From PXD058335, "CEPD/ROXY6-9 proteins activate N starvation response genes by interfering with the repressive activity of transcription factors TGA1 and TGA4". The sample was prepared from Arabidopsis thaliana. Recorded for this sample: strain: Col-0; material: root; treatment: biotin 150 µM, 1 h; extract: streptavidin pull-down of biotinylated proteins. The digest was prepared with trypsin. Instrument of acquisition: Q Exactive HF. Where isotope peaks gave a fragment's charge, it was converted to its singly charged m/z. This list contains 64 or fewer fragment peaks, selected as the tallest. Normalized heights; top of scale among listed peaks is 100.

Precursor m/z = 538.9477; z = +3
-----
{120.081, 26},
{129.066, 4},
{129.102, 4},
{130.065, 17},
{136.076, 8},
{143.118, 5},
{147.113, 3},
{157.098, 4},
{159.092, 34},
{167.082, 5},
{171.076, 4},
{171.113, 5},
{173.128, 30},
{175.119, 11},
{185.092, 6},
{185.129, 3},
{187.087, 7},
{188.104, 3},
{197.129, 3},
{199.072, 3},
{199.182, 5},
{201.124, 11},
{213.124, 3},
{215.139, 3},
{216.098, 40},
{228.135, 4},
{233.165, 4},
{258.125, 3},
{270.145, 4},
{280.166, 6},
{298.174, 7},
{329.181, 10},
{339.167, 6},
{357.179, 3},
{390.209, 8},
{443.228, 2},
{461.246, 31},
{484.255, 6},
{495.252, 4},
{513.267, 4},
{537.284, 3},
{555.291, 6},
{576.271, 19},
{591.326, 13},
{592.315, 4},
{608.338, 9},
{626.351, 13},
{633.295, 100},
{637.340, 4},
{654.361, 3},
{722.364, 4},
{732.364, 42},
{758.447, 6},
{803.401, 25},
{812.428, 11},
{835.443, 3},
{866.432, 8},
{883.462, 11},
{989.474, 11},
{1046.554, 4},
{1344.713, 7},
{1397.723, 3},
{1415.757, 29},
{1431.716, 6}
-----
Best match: TNIPSIWAVGDATNR
Confidence in the match: almost certain, 99%
Competing matches: none
PTMs: none
Monoisotopic mass: 1613.8162 Da
Error: +3.2 ppm
Precursor neutral mass: 1613.821 Da
Stretches of unproven order: T1-N2, P4-S5, T13-N14
Interpreted peaks: 129.102 VG-CO internal; 143.118 AV-CO internal; 157.098 VG internal; 159.092 immonium W; 167.082 PS-H2O internal; 171.113 AV internal; 173.128 SI-CO internal; 175.119 y(1); 185.092 PS internal; 188.104 a(2); 199.072 b(2)-NH3; 201.124 SI internal; 216.098 b(2); 228.135 NI internal; 258.125 WA internal; 280.166 IPS-H2O internal; 298.174 IPS internal; 329.181 b(3); 390.209 y(3); 461.246 y(4); 484.255 PSIW internal; 513.267 b(5); 555.291 PSIWA internal; 576.271 y(5); 608.338 b(6)-H2O; 626.351 b(6); 633.295 y(6); 654.361 PSIWAV internal; 732.364 y(7); 803.401 y(8); 812.428 b(7); 866.432 b(8)-NH3; 883.462 b(8); 989.474 y(9)